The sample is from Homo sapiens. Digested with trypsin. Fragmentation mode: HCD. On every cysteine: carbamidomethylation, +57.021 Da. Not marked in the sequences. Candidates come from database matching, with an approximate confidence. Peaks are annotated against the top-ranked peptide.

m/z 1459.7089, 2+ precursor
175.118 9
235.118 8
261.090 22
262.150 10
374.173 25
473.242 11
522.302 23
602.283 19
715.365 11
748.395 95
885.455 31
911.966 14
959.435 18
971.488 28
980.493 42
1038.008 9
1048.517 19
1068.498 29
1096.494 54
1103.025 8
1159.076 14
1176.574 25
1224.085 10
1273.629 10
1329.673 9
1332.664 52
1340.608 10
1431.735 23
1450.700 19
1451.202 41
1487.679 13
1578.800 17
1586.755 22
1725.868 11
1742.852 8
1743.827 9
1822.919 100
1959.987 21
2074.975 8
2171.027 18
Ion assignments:
1822.919 → y15
748.395 → y6
1096.494 → b9
1332.664 → y11
980.493 → y16 2+
1451.202 → precursor-NH3 2+
885.455 → y7
1068.498 → a9
971.488 → y16-H2O 2+
1176.574 → y9
374.173 → b3
522.302 → y4
1431.735 → y12
261.090 → b2
1586.755 → b13
1959.987 → y16
602.283 → b5
1450.700 → precursor-H2O 2+
1048.517 → y8
2171.027 → b18
959.435 → b8
1578.800 → y13
911.966 → y15 2+
1159.076 → y19 2+
1487.679 → b12
715.365 → b6
473.242 → b4
1725.868 → y14
1340.608 → b11
262.150 → y2
175.118 → y1
1329.673 → y22 2+
1038.008 → y17 2+
1742.852 → b15
235.118 → int HP
Best candidate: MEIVELEDHPFFVGVQYHPEFLSR
Confidence in the match: almost certain
Molecular formula: C136H196N32O38S | Calculated mass: 2917.4109 Da | Source protein: CTP synthase 1 (CTPS1, P17812) | Taxon: Homo sapiens | Measured neutral mass: 2917.403 Da | Residues the ladder does not order: M1-E2, G14-V15, P19-E20, F21-L22